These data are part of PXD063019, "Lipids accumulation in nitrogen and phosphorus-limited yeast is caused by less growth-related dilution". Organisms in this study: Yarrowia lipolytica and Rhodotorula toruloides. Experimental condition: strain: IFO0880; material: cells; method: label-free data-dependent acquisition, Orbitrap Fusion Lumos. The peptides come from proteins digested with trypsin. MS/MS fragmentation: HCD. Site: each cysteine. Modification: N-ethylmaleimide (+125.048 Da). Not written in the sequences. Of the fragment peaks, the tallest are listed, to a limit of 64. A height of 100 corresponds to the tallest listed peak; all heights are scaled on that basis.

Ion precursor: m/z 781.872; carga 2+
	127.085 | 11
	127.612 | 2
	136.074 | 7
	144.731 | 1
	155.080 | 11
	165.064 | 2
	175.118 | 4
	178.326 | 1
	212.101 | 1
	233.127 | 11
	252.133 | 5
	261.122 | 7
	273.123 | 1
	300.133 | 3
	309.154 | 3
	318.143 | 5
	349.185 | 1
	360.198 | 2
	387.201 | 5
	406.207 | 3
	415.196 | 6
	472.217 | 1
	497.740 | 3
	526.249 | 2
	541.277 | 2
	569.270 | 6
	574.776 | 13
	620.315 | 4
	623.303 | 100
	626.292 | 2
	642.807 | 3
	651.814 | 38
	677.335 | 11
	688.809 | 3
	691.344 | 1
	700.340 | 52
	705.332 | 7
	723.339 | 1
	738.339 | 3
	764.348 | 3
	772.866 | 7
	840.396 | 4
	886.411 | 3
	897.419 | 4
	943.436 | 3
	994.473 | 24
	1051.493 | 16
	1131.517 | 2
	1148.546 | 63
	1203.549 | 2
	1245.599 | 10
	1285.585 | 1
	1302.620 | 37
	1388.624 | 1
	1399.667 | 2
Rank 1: YPGPPGPGYGPYGQR
Assignment confidence: high
Could also be: none in contention
Modifications: none; Chemical formula: C73H99N19O20; Theoretical neutral mass: 1561.7314 Da; Explained intensity: 96%; Backbone bonds with an ion: 12 of 14; Observed mass: 1561.729 Da
Peak annotations:
175.118 → y1
360.198 → y3
620.315 → y5
677.335 → y6
840.396 → y7
897.419 → y8
994.473 → y9
497.740 → y9(2+)
1051.493 → y10
526.249 → y10(2+)
1148.546 → y11
574.776 → y11(2+)
1245.599 → y12
623.303 → y12(2+)
1302.620 → y13
651.814 → y13(2+)
1399.667 → y14
700.340 → y14(2+)
261.122 → b2
318.143 → b3
415.196 → b4
569.270 → b6
723.339 → b8
886.411 → b9
943.436 → b10
1203.549 → b12
1388.624 → b14
1131.517 → y11-17
1285.585 → y13-17
300.133 → b3-18
705.332 → b8-18
233.127 → a2
387.201 → a4
541.277 → a6
772.866 → precursor-18(2+)
127.085 → internal PG-28
155.080 → internal PG
212.101 → internal GPG
252.133 → internal PGP
309.154 → internal GPPG
349.185 → internal PGPP
406.207 → internal PGPPG
472.217 → internal PGPGY
136.074 → imm Y